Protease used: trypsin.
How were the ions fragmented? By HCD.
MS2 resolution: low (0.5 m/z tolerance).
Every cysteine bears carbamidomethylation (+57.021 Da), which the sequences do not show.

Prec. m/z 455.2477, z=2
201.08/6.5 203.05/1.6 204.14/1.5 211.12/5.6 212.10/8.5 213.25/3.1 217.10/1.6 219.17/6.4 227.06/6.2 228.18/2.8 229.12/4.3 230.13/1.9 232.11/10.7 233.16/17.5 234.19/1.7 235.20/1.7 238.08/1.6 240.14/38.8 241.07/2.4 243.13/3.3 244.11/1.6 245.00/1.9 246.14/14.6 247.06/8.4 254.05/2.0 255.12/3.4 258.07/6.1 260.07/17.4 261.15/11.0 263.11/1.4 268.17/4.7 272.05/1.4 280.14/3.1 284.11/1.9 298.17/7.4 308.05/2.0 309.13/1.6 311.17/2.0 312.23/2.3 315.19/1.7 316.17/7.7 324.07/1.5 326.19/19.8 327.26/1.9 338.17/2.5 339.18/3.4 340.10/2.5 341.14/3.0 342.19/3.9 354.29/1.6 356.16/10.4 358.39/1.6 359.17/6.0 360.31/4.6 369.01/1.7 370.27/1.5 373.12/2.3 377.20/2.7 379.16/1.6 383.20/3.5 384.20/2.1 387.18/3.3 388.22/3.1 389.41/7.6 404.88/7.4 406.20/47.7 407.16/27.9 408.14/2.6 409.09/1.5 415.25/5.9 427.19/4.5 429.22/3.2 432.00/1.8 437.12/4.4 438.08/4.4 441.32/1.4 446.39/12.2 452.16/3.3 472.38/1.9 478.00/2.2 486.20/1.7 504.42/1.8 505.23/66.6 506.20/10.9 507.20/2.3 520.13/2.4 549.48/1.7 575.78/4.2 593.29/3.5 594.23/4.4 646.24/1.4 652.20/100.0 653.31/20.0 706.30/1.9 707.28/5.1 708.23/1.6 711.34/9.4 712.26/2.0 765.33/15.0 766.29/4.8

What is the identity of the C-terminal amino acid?
Lysine (K)

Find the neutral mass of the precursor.
908.481 Da, where the mass equals 2 times (m/z − 1.00728).

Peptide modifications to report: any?
No, none.

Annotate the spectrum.
246.14 -> y2 | 406.20 -> y3 | 505.23 -> y4 | 652.20 -> y5 | 765.33 -> y6 | 258.07 -> b3 | 229.12 -> y2-NH3 | 240.14 -> b3-H2O | 387.18 -> b4-H2O | 446.39 -> precursor-H2O++ | 506.20 -> y4 13C | 653.31 -> y5 13C | 766.29 -> y6 13C

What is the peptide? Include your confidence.
GSLFVCVK
Probability: 0.99

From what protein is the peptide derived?
UDP-N-acetylmuramoyl-L-alanyl-D-glutamate--2,6-diaminopimelate ligase (murE, Q03523), residues 37 to 44.